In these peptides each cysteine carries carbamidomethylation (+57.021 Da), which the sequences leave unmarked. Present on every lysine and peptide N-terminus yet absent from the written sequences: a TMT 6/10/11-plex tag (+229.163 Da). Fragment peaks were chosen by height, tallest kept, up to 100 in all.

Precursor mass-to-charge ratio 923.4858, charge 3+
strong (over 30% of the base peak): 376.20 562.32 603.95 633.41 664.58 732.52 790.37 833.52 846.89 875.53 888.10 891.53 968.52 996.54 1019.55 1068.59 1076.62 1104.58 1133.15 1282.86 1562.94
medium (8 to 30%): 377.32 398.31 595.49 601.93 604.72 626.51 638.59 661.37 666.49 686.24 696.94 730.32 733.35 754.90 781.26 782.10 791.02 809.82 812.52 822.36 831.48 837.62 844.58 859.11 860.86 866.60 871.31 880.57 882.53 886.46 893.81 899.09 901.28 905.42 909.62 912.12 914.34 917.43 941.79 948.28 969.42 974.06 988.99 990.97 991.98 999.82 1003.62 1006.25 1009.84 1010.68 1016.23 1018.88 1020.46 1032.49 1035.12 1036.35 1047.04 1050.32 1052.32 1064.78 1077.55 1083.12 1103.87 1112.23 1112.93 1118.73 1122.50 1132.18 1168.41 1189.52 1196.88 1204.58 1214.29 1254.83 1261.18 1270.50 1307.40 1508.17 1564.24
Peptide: RYDSAPATDGSGTALGWTVAWK, high
Modified residues: only the fixed ones
Molecular formula: C119[13C]8H192N30[15N]2O37
Mass error: +0.7 ppm
Bonds covered: 11 of 21
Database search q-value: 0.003
Observed mass: 2767.436 Da
Order not fixed by the main ion series: R1-A5, P6-D9, G10-T13
Peak assignments:
- 376.20: y(1)
- 562.32: y(2)
- 633.41: y(3)
- 732.52: y(4)
- 833.52: y(5)
- 1019.55: y(6)
- 1076.62: y(7)
- 1562.94: y(13)
- 974.06: y(17)++
- 822.36: b(5)
- 603.95: b(9)++
- 754.90: b(13)++
- 790.37: b(14)++
- 846.89: b(15)++
- 875.53: b(16)++
- 968.52: b(17)++
- 1068.59: b(19)++
- 866.60: b(16)-H2O++
- 891.53: a(6)
- 377.32: y(1) isotope
- 1020.46: y(6) isotope
- 1077.55: y(7) isotope

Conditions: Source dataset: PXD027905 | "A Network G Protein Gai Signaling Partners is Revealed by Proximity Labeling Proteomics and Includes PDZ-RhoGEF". Taxon: Homo sapiens. The peptides come from proteins digested with trypsin. Fragment spectra were generated by CID and measured on Orbitrap Fusion. Fragment masses are of low resolution, good to about 0.5 m/z.